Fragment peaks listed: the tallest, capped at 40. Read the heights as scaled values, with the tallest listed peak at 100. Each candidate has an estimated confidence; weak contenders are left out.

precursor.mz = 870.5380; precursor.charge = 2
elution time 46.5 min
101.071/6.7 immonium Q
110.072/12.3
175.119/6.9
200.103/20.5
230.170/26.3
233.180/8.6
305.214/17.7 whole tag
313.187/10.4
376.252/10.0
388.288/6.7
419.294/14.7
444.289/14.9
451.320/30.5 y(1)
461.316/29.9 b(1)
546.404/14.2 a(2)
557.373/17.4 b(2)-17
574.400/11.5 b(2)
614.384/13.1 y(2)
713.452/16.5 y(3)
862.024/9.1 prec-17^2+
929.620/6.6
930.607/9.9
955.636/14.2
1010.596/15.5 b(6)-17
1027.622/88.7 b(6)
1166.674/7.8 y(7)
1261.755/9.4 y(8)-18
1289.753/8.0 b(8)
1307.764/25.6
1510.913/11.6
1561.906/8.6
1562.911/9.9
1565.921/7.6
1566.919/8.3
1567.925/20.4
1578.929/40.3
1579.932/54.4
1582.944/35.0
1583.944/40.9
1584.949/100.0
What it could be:
- [TMTpro]-RLPLQDVYK[TMTpro] [99%]
Modifications: a TMTpro tag on the N-terminus and a TMTpro tag on K9
Theoretical neutral mass: 1739.0591 Da
Bonds covered: 5 of 8
Neutral mass: 1739.061 Da
Cleavage: one end was not made by the enzyme
Stretches of unproven order: P3-D6

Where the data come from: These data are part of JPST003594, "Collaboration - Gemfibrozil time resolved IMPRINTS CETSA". In terms of species, the sample is from Homo sapiens. Conditions of this sample: strain: PC3; fraction: 18. Peptides were produced with trypsin as the protease. MS instrument: Q Exactive | fragmentation: HCD.